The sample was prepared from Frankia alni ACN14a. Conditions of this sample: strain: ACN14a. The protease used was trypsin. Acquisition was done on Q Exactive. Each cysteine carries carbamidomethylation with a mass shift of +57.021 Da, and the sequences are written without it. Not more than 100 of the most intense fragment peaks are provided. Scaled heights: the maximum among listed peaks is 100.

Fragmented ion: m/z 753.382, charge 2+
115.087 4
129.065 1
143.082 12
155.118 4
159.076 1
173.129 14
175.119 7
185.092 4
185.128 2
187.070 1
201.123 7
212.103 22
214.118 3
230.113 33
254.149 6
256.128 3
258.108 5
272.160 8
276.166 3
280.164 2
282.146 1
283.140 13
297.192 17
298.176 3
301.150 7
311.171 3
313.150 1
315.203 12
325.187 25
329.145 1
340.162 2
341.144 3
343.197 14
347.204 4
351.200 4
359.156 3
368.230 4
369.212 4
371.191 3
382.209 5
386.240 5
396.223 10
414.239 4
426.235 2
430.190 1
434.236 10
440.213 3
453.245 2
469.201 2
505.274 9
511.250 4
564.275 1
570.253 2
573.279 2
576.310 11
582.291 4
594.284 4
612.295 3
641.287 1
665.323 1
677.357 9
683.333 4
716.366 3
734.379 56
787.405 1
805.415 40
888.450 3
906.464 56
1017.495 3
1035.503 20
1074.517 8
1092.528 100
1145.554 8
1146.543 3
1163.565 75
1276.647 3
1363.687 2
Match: AASIAGETAGTAASATR
Conf.: firm, 99%
Could also be: none close
Modifications: none
Molecular formula: C60H104N20O25
Calculated mass: 1504.7481 Da
Backbone bonds with an ion: 15 of 16
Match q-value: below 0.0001
Protein match: Uncharacterized protein (FRAAL6767, Q0RAZ8)
Protein positions: 39-55
Order not shown by the fragments: none
Peak labels: y1 (175.12); y2 (276.17); y3 (347.20); y4 (434.24); y5 (505.27); y6 (576.31); y7 (677.36); y8 (734.38); y9 (805.42); y10 (906.46); y11 (1035.50); y12 (1092.53); y13 (1163.57); y13(2+) (582.29); y14 (1276.65); y15 (1363.69); b2 (143.08); b3 (230.11); b4 (343.20); b5 (414.24); y8-H2O (716.37); y9-H2O (787.41); y10-H2O (888.45); y11-H2O (1017.50); y12-H2O (1074.52); y13-H2O (1145.55); y13-NH3 (1146.54); y13-H2O(2+) (573.28); b3-H2O (212.10); b4-H2O (325.19); b5-H2O (396.22); b6-H2O (453.25); b8-H2O (683.33); a2 (115.09); a4 (315.20); a5 (386.24); int. AG (129.07); int. AS (159.08); int. SI-CO (173.13); int. IA (185.13); int. GE (187.07); int. SI (201.12); int. ASI-H2O (254.15); int. AGE (258.11); int. ASI (272.16); int. AGTA (301.15); int. AGET (359.16); int. IAGE (371.19)